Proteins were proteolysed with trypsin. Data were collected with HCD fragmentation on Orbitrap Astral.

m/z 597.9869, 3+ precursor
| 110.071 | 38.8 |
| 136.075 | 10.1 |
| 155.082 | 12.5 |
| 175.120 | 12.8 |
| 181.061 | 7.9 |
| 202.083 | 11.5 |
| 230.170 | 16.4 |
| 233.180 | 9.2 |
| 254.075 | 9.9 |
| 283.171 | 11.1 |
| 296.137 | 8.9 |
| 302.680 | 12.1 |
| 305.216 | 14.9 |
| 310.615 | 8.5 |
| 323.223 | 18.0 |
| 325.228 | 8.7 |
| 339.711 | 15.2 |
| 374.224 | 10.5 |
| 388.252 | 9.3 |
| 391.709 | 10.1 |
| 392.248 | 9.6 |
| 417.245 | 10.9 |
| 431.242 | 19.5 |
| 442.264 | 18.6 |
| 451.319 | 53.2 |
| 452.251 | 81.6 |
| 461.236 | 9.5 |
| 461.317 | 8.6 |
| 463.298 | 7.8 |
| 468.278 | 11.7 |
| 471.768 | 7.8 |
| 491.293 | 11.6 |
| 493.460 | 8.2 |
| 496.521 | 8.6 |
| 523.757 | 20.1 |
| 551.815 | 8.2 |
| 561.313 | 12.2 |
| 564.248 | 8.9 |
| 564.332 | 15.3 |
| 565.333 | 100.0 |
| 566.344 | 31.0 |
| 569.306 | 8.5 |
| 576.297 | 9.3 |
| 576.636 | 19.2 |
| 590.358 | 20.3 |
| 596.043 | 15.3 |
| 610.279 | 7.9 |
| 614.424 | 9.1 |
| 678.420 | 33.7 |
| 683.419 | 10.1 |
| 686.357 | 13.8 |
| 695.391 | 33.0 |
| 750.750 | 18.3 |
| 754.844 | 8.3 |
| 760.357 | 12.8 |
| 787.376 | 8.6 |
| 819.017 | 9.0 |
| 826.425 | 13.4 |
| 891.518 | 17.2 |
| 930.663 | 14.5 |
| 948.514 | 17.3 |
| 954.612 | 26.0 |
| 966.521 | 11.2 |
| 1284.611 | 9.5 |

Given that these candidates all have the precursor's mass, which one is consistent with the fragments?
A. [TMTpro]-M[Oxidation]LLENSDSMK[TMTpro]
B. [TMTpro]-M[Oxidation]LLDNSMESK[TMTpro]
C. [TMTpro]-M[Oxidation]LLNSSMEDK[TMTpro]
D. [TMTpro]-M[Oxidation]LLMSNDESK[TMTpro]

[TMTpro]-M[Oxidation]LLNSSMEDK[TMTpro], option C.

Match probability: 99%
What each peak is: 451.319 (y1), 566.344 (y2), 695.391 (y3), 826.425 (y4), 452.251 (b1), 565.333 (b2), 678.420 (b3), 966.521 (b6), 948.514 (b6-H2O), 305.216 (whole tag)